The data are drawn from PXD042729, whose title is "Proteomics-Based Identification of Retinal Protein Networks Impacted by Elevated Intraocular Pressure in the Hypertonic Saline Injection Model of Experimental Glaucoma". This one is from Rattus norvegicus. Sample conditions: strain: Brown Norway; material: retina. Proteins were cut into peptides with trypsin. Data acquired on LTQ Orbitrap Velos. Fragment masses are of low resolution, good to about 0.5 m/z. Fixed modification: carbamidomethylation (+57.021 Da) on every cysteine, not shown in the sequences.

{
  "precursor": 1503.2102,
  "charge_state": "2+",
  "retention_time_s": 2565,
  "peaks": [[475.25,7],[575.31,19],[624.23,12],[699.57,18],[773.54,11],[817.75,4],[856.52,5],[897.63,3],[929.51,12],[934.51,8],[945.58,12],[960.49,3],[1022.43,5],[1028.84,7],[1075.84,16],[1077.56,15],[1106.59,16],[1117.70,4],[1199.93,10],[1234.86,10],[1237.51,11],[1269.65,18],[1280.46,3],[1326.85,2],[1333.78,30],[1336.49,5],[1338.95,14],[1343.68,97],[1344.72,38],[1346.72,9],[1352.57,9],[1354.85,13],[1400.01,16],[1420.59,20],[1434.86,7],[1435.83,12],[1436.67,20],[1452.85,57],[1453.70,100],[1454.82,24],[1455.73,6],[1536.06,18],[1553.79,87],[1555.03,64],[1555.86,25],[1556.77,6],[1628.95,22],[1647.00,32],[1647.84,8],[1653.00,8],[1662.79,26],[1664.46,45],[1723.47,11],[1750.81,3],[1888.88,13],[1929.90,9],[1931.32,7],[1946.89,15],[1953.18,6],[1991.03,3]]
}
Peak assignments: 945.58 y8; 1117.70 y10; 1343.68 y12; 1553.79 y14; 1653.00 y15; 1929.90 y17; 1452.85 b12; 1662.79 b14; 1888.88 b16; 1336.49 b11-NH3; 1434.86 b12-H2O; 1435.83 b12-NH3; 699.57 a6; 1344.72 y12 isotope
Suggested sequence: LLNQEEGEYYNVPIPEGDEEGNVELR
Certainty: 0.60
Precursor neutral mass: 3004.406 Da